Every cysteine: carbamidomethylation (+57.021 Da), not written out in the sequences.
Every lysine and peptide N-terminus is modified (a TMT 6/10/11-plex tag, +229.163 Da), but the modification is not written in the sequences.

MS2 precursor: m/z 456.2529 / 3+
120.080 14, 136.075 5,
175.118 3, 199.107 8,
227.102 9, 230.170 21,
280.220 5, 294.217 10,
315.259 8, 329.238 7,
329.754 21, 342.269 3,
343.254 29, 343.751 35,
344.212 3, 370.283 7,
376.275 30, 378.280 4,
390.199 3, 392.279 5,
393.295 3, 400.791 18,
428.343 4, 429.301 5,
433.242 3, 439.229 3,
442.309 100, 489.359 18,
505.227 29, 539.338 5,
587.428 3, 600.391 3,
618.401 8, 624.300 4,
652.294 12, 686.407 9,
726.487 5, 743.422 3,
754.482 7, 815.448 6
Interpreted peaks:
376.275 y1
489.359 y2
618.401 y3
390.199 b1
505.227 b2
652.294 b3
600.391 y3-H2O
624.300 a3
120.080 Imm-F
230.170 intact tag
Interpretation: CDFPEIK - 0.99
Elemental formula: C56[13C]8H101N11[15N]2O17S
Mass error: +0.0 ppm
Backbone bonds with an ion: 6 of 6
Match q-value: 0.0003
Protein match: Sushi domain-containing protein (A0ABI7ZLC8)
Residues: 15-21
Taxon: Felis catus
Order taken from the database: none

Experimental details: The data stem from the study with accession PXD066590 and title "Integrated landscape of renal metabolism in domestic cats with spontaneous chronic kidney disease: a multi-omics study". Species of origin: Felis catus. Digestion: trypsin. The peptides were measured on Orbitrap Fusion Lumos.